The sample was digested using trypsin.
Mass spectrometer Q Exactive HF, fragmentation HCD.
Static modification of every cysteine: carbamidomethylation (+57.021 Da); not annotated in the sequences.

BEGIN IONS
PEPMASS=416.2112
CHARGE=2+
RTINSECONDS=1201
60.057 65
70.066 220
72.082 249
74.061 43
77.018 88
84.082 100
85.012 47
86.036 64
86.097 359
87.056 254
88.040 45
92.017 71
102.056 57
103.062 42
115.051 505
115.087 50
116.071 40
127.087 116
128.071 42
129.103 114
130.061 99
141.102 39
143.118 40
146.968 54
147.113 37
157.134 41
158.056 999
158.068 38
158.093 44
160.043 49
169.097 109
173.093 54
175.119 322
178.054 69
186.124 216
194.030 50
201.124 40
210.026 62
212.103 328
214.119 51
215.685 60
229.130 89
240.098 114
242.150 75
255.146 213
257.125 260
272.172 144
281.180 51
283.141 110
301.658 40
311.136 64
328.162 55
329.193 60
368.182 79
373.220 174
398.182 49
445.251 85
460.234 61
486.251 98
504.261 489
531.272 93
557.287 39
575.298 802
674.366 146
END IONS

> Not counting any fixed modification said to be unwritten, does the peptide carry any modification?
Yes. On the peptide: carbamylation on the N-terminus.

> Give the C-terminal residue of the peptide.
R, arginine.

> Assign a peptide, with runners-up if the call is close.
  (+43.01)-NVAMTPR - 0.85
  none of these - 0.15

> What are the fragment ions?
b1 158.056
y5 575.298
y4 504.261
y1 175.119
b2 257.125
imm N 87.056
imm V 72.082
imm P 70.066
y2-17 255.146
y3 373.220
y6 674.366
y2 272.172
b2-17 240.098
a1 130.061
y4-18 486.251
a2 229.130
b3-17 311.136
b3 328.162
y1-17 158.093
imm T 74.061
y5-18 557.287

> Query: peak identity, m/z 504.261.
The m/z 504.261 peak is y4, meaning the last 4 residues (MTPR), charge 1+.